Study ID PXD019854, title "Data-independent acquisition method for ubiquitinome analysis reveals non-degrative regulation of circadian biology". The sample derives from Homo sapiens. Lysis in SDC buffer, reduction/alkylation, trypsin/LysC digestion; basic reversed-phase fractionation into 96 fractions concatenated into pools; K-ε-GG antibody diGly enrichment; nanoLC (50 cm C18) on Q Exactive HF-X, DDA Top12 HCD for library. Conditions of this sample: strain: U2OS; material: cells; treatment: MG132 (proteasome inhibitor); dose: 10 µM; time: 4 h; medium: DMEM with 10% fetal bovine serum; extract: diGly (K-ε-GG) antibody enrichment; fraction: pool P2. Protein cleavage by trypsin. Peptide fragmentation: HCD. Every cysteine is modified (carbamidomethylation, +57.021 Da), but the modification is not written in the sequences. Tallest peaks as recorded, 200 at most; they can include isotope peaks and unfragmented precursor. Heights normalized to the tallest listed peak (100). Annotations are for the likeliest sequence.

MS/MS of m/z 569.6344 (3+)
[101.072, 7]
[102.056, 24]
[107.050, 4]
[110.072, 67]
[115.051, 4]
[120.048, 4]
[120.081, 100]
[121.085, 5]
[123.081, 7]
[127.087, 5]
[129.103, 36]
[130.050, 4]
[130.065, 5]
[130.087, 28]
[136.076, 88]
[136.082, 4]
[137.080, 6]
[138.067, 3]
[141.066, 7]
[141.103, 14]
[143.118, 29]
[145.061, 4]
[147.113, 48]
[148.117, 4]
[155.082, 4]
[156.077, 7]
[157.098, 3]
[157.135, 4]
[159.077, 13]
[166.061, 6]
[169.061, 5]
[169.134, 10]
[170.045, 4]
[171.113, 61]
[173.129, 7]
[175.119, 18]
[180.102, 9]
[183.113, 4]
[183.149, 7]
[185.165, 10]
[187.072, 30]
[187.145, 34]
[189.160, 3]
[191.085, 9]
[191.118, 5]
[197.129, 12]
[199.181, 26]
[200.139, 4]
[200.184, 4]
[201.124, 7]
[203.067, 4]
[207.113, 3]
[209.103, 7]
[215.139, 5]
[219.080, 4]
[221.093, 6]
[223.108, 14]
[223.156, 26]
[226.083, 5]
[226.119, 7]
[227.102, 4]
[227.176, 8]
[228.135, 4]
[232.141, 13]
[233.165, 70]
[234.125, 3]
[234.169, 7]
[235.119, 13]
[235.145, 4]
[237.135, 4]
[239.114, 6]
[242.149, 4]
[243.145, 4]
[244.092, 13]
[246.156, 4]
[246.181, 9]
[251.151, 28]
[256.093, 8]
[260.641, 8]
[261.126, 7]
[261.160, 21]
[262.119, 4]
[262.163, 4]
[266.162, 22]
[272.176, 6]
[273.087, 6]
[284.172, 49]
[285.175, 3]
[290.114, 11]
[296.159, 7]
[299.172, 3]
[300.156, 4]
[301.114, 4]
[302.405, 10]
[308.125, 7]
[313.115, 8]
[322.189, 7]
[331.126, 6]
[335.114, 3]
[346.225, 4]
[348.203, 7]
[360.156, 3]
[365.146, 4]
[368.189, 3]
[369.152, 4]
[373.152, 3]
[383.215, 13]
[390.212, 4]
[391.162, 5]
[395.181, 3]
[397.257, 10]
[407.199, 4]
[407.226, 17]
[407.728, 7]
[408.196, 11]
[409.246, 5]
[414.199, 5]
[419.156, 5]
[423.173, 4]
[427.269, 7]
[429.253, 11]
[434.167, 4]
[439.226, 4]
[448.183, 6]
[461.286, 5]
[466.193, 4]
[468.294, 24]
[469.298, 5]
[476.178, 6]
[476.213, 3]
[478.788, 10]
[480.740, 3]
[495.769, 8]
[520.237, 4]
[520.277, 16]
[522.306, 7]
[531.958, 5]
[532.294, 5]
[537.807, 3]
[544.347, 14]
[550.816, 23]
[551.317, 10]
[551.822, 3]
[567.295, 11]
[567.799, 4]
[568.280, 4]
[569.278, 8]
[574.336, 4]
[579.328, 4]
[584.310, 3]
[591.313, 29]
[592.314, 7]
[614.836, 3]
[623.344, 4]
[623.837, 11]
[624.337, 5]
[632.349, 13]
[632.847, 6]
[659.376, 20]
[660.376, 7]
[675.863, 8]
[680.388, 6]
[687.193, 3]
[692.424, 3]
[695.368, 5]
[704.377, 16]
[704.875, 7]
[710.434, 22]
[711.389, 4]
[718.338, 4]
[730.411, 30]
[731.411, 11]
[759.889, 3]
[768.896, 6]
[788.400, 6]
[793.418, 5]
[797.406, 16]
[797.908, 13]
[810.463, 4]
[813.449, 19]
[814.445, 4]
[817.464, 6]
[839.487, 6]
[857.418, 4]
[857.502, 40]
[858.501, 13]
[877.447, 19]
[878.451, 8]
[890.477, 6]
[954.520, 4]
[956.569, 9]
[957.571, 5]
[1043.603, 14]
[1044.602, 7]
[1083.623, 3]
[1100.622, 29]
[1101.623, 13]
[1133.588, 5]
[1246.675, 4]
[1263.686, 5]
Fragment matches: 102.056 -> imm E; 110.072 -> imm H; 120.081 -> imm F; 121.085 -> imm F iso1; 129.103 -> y1-H2O+; 130.087 -> y1-NH3+; 136.076 -> imm Y; 137.080 -> imm Y iso1; 143.118 -> a2+; 145.061 -> internal GS; 147.113 -> y1+; 148.117 -> y1+ iso1; 159.077 -> internal GE-CO; 169.061 -> internal GE-H2O; 171.113 -> b2+; 187.072 -> internal GE; 221.093 -> internal YG; 223.156 -> internal IH-CO; 226.083 -> internal GEG-H2O; 244.092 -> internal GEG; 251.151 -> internal IH; 266.162 -> y2-H2O+; 284.172 -> y2+; 285.175 -> y2+ iso1; 290.114 -> internal GSY-H2O; 300.156 -> b3+; 308.125 -> internal GSY; 322.189 -> internal AIH; 331.126 -> internal GEGS; 365.146 -> internal GSYG; 390.212 -> internal FK[GG]; 397.257 -> y3+; 427.269 -> internal K[GG]AI; 429.253 -> y6++; 468.294 -> y4+; 469.298 -> y4+ iso1; 478.788 -> y7++; 522.306 -> y8++; 550.816 -> y9++; 551.317 -> y9++ iso1; 551.822 -> y9++ iso2; 574.336 -> internal FK[GG]AI; 623.344 -> y10-H2O++; 623.837 -> y10-NH3++; 624.337 -> y10-NH3++ iso1; 632.349 -> y10++; 632.847 -> y10++ iso1; 675.863 -> y11++; 695.368 -> y12-H2O++; 704.377 -> y12++; 704.875 -> y12++ iso1; 710.434 -> y5+; 759.889 -> y13-H2O++; 768.896 -> y13++; 788.400 -> y14-H2O++; 797.406 -> y14++; 797.908 -> y14++ iso1; 857.502 -> y6+; 858.501 -> y6+ iso1; 956.569 -> y7+; 957.571 -> y7+ iso1; 1043.603 -> y8+; 1044.602 -> y8+ iso1; 1100.622 -> y9+; 1101.623 -> y9+ iso1; 1263.686 -> y10+
Rank 1: LGEGSYGSVFK[GG]AIHK (almost certain, 99%)
Calculated monoisotopic mass: 1705.8788 Da
Error: +1.5 ppm
Explained intensity: 53%
Bond coverage: 14 of 14
Species: Homo sapiens
Measured neutral mass: 1705.881 Da
Order not fixed by the main ion series: none
Probably co-isolated: LPHIIGGSDLIAHHAR (3+, m/z 569.65): 175.119 -> y1+; 246.156 -> y2+; 348.203 -> b3+; 383.215 -> y3+; 461.286 -> b4+; 520.277 -> y4+; 591.313 -> y5+; 890.477 -> b9+; 1133.588 -> y11+; 1246.675 -> y12+